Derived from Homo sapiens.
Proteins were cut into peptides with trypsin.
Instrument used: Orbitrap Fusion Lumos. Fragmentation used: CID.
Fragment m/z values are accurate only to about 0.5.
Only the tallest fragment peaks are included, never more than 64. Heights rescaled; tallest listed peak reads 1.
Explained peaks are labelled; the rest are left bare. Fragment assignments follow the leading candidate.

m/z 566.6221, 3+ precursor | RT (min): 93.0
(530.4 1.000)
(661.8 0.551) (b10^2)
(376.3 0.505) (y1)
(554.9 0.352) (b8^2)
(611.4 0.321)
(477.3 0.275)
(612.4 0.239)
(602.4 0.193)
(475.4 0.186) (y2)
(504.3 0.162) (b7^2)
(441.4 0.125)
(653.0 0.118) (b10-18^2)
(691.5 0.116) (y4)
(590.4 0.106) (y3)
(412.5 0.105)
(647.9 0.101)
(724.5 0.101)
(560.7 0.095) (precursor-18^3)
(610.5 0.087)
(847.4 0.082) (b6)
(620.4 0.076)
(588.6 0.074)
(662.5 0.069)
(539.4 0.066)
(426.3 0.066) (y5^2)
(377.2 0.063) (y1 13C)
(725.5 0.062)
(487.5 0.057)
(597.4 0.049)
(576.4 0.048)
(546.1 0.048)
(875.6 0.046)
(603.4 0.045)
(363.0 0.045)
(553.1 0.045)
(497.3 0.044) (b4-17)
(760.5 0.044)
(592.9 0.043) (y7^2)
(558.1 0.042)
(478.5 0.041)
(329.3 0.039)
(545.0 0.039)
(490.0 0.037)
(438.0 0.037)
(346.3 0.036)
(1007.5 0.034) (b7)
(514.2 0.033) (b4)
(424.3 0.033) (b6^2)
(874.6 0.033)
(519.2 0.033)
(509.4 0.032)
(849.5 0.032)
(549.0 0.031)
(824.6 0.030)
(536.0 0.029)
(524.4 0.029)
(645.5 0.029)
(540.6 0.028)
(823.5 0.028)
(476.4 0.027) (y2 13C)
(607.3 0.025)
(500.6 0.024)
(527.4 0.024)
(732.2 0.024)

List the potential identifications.
DRLEFWC[Carbamidomethyl]TDVK[TMT6plex]
Confidence: confident